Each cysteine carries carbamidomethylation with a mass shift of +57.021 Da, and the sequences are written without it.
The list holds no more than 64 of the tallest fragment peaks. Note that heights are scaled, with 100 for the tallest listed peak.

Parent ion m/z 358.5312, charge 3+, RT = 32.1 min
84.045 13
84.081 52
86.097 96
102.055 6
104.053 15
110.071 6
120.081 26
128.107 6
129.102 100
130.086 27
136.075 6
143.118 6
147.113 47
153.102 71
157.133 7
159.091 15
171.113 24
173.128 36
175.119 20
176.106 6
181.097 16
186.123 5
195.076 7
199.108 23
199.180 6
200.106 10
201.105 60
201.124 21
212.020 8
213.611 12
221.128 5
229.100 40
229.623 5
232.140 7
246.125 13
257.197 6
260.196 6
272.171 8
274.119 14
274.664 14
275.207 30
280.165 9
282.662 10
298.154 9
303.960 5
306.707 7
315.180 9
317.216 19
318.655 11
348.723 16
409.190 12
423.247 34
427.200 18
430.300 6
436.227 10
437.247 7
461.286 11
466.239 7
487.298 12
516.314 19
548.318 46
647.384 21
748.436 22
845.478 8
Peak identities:
147.113 → y1
275.207 → y2
461.286 → y3
548.318 → y4
274.664 → y4^2
647.384 → y5
748.436 → y6
845.478 → y7
423.247 → y7^2
229.100 → b2
427.200 → b4
129.102 → y1-H2O
130.086 → y1-NH3
257.197 → y2-H2O
409.190 → b4-H2O
201.105 → a2
298.154 → a3
84.081 → imm(K-NH3)
104.053 → imm(M)
159.091 → imm(W)
Sequence: PMPTVSWKK, 99%
Modified residues: none; Theoretical neutral mass: 1072.5739 Da; Backbone bonds with an ion: 7 of 8; Protein: Titin (Ttn, A2ASS6); Organism: Mus musculus; Precursor neutral mass: 1072.572 Da; Residues whose order the peaks leave open: P1-M2

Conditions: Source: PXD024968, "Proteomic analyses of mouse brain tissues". Sample source (organism): Mus musculus. Enzyme: trypsin. Measured on Q Exactive HF (HCD).